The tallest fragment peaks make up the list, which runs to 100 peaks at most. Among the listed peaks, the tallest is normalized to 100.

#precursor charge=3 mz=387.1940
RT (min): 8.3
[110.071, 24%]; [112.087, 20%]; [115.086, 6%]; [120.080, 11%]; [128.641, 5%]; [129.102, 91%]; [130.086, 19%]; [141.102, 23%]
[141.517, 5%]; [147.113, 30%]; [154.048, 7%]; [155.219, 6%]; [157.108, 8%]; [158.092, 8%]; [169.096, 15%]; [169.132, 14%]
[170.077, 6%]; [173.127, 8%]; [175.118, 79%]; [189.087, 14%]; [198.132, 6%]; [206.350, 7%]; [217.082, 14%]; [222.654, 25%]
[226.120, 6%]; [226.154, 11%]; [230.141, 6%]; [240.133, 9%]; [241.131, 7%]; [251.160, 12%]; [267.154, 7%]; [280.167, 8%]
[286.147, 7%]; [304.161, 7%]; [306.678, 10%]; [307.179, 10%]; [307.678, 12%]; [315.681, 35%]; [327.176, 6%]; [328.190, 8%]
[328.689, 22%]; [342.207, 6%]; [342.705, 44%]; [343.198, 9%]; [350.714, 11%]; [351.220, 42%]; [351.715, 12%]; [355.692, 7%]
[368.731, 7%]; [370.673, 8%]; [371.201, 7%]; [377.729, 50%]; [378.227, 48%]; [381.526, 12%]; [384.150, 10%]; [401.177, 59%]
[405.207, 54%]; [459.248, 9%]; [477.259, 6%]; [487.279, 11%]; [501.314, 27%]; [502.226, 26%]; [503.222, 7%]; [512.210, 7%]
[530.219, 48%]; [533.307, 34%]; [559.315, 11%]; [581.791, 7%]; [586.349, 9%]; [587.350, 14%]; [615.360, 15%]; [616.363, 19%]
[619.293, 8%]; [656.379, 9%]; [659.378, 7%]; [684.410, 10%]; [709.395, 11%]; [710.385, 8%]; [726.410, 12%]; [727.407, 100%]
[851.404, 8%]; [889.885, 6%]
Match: REDEPKTER, high, 99%
Molecular formula: C46H78N16O19
Calculated mass: 1158.5629 Da
Protein match: E3 ubiquitin-protein ligase TRIM56 (TRIM56, Q9BRZ2)
Residues: 396-404
Taxon: Homo sapiens
Peak identities: [(175.118, "y1"), (304.161, "y2"), (405.207, "y3"), (533.307, "y4"), (267.154, "y4^2"), (315.681, "y5^2"), (286.147, "b2"), (401.177, "b3"), (530.219, "b4"), (157.108, "y1-H2O"), (158.092, "y1-NH3"), (306.678, "y5-H2O^2"), (371.201, "y6-H2O^2"), (384.150, "b3-NH3"), (512.210, "b4-H2O"), (502.226, "a4"), (112.087, "immonium R-NH3")]

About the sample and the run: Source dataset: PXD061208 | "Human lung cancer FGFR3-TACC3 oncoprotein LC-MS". Sample species: Homo sapiens. Sample details: strain: A549; material: cell lysate immunoprecipitate; genotype: FGFR3 overexpression; extract: anti-FLAG immunoprecipitation. The peptides come from proteins digested with trypsin. How were the spectra acquired? On Orbitrap Exploris 480, using HCD.